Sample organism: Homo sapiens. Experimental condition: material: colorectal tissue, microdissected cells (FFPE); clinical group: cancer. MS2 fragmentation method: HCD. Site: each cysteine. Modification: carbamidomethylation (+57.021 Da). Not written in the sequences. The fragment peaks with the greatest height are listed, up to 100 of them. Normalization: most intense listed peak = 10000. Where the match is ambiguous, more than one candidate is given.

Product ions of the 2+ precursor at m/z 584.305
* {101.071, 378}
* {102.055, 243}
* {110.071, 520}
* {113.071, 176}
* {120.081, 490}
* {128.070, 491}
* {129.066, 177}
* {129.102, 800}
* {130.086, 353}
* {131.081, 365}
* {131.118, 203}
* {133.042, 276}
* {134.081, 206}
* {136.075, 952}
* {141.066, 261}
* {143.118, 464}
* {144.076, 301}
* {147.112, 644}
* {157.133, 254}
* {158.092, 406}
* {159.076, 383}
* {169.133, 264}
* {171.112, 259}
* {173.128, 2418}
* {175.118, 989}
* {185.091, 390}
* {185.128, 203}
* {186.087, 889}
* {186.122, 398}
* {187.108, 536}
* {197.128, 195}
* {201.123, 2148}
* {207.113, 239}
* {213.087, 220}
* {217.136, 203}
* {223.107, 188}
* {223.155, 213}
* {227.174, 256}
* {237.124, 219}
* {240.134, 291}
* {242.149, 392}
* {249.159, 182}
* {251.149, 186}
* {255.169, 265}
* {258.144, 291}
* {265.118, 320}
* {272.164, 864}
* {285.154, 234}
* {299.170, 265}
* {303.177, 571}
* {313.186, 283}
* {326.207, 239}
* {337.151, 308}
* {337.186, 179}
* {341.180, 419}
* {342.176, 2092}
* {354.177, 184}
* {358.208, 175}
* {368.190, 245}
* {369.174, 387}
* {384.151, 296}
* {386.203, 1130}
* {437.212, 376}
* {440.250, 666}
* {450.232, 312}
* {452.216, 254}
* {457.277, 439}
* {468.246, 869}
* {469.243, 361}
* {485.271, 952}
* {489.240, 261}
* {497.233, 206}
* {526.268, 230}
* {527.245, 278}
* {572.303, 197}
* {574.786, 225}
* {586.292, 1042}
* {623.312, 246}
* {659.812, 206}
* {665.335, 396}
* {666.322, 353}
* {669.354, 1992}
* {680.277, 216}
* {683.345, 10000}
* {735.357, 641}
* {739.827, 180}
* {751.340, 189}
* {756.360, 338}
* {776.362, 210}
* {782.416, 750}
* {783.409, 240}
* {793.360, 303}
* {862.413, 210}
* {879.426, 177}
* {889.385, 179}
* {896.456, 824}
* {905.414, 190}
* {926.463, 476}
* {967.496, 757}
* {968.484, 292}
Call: SLANVPPGEQR
Probability correct: 0.99
PTMs: none
Chemical formula: C49H82N16O17
Intensity explained: 56%
Backbone bonds with an ion: 8 of 10
From protein: Splicing factor 3B subunit 3 (SF3B3, Q15393)
Position in protein: 591-601
Precursor neutral mass: 1166.595 Da
Residues whose order the peaks leave open: S1-L2, G8-E9
Labelled peaks: 683.345 (y6); 173.128 (a2); 201.123 (b2); 342.176 (y6++); 386.203 (b4); 586.292 (y5); 175.118 (y1); 485.271 (b5); 186.087 (internal-AN); 468.246 (b5-NH3); 896.456 (y8); 967.496 (y9); 782.416 (y7); 303.177 (y2); 457.277 (a5); 158.092 (y1-NH3); 665.335 (y6-H2O); 369.174 (b4-NH3); 101.071 (immonium Q); 666.322 (y6-NH3); 299.170 (internal-LAN); 169.133 (internal-VP-CO); 489.240 (y4); 157.133 (internal-LA-CO); 368.190 (b4-H2O); 102.055 (immonium E); 285.154 (internal-ANV); 185.128 (internal-LA); 197.128 (internal-VP); 879.426 (y8-NH3); 358.208 (a4)